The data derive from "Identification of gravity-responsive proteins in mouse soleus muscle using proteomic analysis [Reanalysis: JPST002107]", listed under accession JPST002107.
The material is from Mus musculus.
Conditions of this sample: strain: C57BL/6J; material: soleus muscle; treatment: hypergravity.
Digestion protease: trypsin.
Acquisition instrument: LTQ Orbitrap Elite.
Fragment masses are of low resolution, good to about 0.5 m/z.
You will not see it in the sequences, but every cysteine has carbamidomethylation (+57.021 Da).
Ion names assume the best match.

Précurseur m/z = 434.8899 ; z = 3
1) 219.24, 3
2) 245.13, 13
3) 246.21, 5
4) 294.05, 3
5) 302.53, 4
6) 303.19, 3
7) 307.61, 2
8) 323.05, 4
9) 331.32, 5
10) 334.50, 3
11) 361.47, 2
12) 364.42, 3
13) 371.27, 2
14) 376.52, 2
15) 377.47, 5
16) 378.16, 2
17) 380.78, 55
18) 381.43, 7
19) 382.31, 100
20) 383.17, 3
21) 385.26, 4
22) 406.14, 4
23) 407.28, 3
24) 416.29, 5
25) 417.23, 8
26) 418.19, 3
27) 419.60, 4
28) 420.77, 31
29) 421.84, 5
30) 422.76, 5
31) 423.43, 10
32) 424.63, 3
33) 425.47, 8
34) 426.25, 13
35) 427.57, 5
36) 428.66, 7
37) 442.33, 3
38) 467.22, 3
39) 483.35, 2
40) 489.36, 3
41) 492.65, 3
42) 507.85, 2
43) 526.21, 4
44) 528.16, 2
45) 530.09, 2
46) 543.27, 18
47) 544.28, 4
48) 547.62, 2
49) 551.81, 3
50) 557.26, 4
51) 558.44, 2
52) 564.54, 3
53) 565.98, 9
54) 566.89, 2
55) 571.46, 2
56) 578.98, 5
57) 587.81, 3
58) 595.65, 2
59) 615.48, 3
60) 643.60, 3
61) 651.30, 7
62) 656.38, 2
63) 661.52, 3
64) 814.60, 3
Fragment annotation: 303.19: y2 +RK | 489.36: y3 +W | 245.13: y3^2+ | 380.78: y6^2+ +VGD | 382.31: y9^3+ +LRD | 543.27: b4 | 544.28: b4 isotope
Proposed peptides: {"(+43.01)-DLRDVGDWRK": 0.80}
Precursor neutral mass: 1301.648 Da